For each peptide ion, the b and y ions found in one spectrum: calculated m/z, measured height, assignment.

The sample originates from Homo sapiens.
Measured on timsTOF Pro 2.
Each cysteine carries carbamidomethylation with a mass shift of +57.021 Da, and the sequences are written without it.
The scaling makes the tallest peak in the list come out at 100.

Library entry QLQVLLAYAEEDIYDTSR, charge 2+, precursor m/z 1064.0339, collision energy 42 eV
469.277		100 (b4)
478.226		68 (y4)
582.361		26 (b5)
695.445		70 (b6)
766.482		31 (b7)
1000.583		78 (b9)
1198.522		27 (y10)
1361.586		10 (y11)
1373.695		32 (b12)
1432.623		38 (y12)

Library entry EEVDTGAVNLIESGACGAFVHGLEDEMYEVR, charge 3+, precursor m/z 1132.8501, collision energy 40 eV
574.235		50 (b5)
631.257		62 (b6)
702.294		100 (b7)
801.362		35 (b8)
1070.446		91 (y8)
1079.000		10 (b21++)
1128.488		32 (y20++)
1141.573		29 (b11)
1241.573		46 (y22++)

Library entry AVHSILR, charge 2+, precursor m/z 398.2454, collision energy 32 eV
288.203		53 (y2)
308.172		20 (b3)
395.204		11 (b4)
401.287		100 (y3)
508.288		11 (b5)
625.378		11 (y5)

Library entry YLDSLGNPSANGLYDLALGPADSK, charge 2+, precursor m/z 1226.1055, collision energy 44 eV
234.145		100 (y2)
349.172		61 (y3)
479.214		56 (b4)
517.262		78 (y5)
574.283		68 (y6)
687.367		76 (y7)
758.404		38 (y8)
763.362		21 (b7)
871.488		28 (y9)
986.515		81 (y10)
1302.632		45 (b13)

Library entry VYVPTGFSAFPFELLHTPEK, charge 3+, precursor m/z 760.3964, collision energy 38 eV
263.139		42 (b2)
373.208		50 (y3)
605.827		44 (y10++)
611.315		39 (y5)
679.361		40 (y11++)
724.399		25 (y6)
910.965		42 (y16++)
922.467		43 (b9)
959.491		100 (y17++)
966.525		39 (y8)
1009.025		61 (y18++)
1113.594		30 (y9)
1210.647		19 (y10)
1515.784		28 (y13)

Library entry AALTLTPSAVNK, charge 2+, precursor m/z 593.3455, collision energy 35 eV
256.166		79 (b3)
261.156		59 (y2)
357.213		71 (b4)
360.224		79 (y3)
518.293		45 (y5)
571.345		98 (b6)
615.346		100 (y6)
716.394		64 (y7)
829.478		35 (y8)
930.525		56 (y9)
1043.609		51 (y10)